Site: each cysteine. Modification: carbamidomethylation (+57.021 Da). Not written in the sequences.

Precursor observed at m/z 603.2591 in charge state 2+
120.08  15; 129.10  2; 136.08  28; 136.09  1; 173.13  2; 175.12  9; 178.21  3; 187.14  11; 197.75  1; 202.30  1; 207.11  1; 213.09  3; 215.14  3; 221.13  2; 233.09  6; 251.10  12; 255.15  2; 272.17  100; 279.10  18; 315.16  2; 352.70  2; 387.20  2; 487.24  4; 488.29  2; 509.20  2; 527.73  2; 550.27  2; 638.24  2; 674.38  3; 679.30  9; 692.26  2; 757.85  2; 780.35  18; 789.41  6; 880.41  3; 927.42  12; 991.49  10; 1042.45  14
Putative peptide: YDFTEYDPR (0.99)
Calculated monoisotopic mass: 1204.5037 Da
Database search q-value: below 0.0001
Source protein: GPI ethanolamine phosphate transferase 3 isoform X1 (LOC113504008, A0A7E5WP80)
Residues: 98-106
Order taken from the database: none
Assignments: immonium F (120.08), immonium Y (136.08), y1 (175.12), int(DP) (213.09), a2 (251.10), y2-NH3 (255.15), y2 (272.17), b2 (279.10), y3 (387.20), b4-H2O (509.20), y4 (550.27), b5-H2O (638.24), y5 (679.30), y6 (780.35), y7 (927.42), y8 (1042.45)

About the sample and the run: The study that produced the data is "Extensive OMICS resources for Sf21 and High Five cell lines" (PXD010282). The study covers Spodoptera frugiperda and Trichoplusia ni. The protease used was trypsin. The peak lists were processed by MaxQuant, which moves fragments of known charge to their 1+ m/z.